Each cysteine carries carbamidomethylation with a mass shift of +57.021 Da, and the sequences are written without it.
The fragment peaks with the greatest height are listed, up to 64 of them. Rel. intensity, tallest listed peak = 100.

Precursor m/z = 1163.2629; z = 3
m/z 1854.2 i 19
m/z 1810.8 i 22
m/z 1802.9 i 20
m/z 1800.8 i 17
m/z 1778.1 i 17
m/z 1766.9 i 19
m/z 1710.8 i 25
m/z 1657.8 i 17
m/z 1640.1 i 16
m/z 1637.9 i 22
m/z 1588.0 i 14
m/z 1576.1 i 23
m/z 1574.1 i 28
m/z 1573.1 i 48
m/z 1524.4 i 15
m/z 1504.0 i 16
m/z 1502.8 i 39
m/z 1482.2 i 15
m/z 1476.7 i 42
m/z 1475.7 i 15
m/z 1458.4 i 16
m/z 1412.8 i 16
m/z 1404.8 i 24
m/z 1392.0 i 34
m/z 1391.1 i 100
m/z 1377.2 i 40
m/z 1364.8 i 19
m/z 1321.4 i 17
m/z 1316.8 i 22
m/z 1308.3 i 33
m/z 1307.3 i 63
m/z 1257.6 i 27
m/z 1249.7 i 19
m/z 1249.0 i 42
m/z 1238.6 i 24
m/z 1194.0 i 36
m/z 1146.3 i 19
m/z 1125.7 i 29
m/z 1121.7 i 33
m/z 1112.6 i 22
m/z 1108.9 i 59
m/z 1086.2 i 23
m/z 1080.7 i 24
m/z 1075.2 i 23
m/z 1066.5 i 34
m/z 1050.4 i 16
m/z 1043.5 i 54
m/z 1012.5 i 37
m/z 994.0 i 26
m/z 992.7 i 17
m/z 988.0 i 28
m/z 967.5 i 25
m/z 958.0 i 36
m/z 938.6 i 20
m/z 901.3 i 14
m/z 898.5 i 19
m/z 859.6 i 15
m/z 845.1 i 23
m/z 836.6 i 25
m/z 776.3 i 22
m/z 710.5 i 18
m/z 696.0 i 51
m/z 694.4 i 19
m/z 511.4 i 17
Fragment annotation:
1391.1 y13
696.0 y13 2+
1249.7 y24 2+
1404.8 b13
1475.7 b14
1257.6 b12-H2O
901.3 y17 2+ or b17 2+
1800.8 b17 or y17
1392.0 y13 iso1
Assignment: TGSFEIVQQLDGEAPDILAIPVGNAGNITAYWK
Probability correct: 90%
Close rivals: none
Mods: none | Formula: C158H243N39O50 | Monoisotopic mass: 3486.7671 Da | Precursor error: -0.1 ppm | Intensity explained: 17% | Backbone bonds with an ion: 4 of 32 | From protein: Threonine synthase (thrC, A0A0H3KG89) | Organism: Staphylococcus aureus | Order not fixed by the main ion series: T1-Q9, L10-E13, P15-I20, P21-K33

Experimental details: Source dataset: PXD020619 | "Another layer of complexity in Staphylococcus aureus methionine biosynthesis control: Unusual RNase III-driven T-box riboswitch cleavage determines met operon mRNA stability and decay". Source organism: Staphylococcus aureus subsp. aureus str. Newman. Recorded for this sample: strain: Newman; material: cells; medium: chemically defined medium without methionine; treatment: methionine addition after methionine deprivation; dose: 10 mM methionine. Enzyme: trypsin. Fragments were measured at unit resolution, so match them within 0.5 m/z.